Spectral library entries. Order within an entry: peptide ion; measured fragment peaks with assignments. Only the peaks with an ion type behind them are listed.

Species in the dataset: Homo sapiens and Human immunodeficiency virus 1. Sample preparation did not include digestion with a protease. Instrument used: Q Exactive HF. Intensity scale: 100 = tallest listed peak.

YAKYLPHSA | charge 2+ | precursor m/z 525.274
84.0806 : 72 "imm K-NH3"
86.0963 : 24 "imm L/I"
110.0710 : 49 "imm H"
136.0754 : 100 "imm Y"
177.0868 : 23 "y_2"
200.1391 : 26 "internal-AK"
207.1122 : 70 "a_2"
207.1235 : 7 "internal-PH-CO"
225.0975 : 6 "internal-HS"
235.1075 : 23 "b_2"
235.1183 : 47 "internal-PH"
296.1348 : 12 "y_3-H2O"
314.1449 : 25 "y_3"
322.1501 : 8 "internal-PHS"
363.2013 : 9 "b_3"
393.1869 : 42 "y_4-H2O"
399.2180 : 15 "y_7-H2O++"
411.1976 : 83 "y_4"
508.2546 : 8 "b_4-H2O"
511.2664 : 5 "internal-YLPH"
639.3492 : 20 "b_5"
669.3335 : 13 "y_6-H2O"
687.3442 : 29 "y_6"
708.4044 : 11 "a_6"
736.4005 : 9 "b_6"
797.4293 : 8 "y_7-H2O"
798.4088 : 17 "y_7-NH3"
815.4385 : 69 "y_7"
845.4644 : 41 "a_7"
868.4641 : 11 "y_8-H2O"
873.4574 : 40 "b_7"
886.4751 : 30 "y_8"
960.4912 : 22 "b_8"
Probability: 99%

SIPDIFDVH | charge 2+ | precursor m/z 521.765
86.0966 : 100 "imm L/I"
88.0393 : 4 "imm D"
110.0715 : 36 "imm H"
120.0809 : 51 "imm F"
156.0768 : 42 "y_1"
173.1283 : 86 "a_2"
185.0923 : 8 "internal-PD-CO"
201.1232 : 18 "b_2"
213.0869 : 39 "internal-PD"
255.1449 : 32 "y_2"
326.1707 : 12 "internal-IPD"
370.1719 : 6 "y_3"
473.2391 : 4 "internal-PDIF"
517.2402 : 13 "y_4"
588.2664 : 18 "internal-PDIFD"
630.3229 : 18 "y_5"
745.3514 : 17 "y_6"
842.4026 : 54 "y_7"
Probability: 99%

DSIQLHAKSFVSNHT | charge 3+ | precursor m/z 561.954
120.0808 : 45 "imm F"
175.0711 : 73 "a_2"
203.0656 : 42 "b_2"
239.1134 : 17 "y_2-H2O"
257.1238 : 34 "y_2"
298.1393 : 49 "b_3-H2O"
451.2306 : 19 "y_8-H2O++"
458.1983 : 39 "y_4"
557.2659 : 39 "y_5"
704.3339 : 20 "y_6"
791.3661 : 41 "y_7"
919.4597 : 20 "y_8"
980.5056 : 24 "b_9"
990.4961 : 41 "y_9"
1109.5409 : 20 "y_10-H2O"
1127.5569 : 100 "y_10"
1222.6296 : 29 "y_11-H2O"
1240.6404 : 70 "y_11"
1368.6982 : 66 "y_12"
1463.7712 : 40 "y_13-H2O"
1481.7815 : 81 "y_13"
1683.8383 : 51 "precursor"
Probability: 99%